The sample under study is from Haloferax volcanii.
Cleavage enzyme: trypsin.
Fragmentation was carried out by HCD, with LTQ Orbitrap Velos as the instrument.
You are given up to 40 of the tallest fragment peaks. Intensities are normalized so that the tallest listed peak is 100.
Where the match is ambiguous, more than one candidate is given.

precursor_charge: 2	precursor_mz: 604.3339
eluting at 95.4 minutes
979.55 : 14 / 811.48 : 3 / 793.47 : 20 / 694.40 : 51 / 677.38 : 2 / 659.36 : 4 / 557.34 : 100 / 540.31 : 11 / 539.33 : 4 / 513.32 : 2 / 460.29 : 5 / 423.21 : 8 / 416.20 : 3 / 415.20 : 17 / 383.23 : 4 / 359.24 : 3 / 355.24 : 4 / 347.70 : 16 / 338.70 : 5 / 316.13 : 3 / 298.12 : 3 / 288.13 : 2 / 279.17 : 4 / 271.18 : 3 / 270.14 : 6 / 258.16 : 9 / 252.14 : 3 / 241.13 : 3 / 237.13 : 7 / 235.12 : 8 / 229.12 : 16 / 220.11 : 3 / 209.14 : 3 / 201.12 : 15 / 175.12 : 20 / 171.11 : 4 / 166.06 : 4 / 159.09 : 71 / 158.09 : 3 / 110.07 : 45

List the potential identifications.
VEWVHPTAIR (confidence 0.99)

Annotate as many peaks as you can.
557.34 (y5), 159.09 (imm. W), 694.40 (y6), 110.07 (imm. H), 793.47 (y7), 175.12 (y1), 415.20 (b3), 347.70 (y6^2), 229.12 (b2), 201.12 (a2), 979.55 (y8), 540.31 (y5-NH3), 423.21 (WVH internal), 235.12 (HP internal), 237.13 (VH internal), 270.14 (PTA internal), 460.29 (y4), 338.70 (y6-H2O^2), 383.23 (PTAI internal), 279.17 (y5^2), 539.33 (y5-H2O), 359.24 (y3), 209.14 (VH-CO internal), 316.13 (EW internal), 158.09 (y1-NH3), 271.18 (y2-NH3), 298.12 (EW-H2O internal), 252.14 (PTA-H2O internal)

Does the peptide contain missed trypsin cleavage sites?
Zero missed sites.

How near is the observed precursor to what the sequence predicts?
Calc. m/z 604.3327, error +1.9 ppm.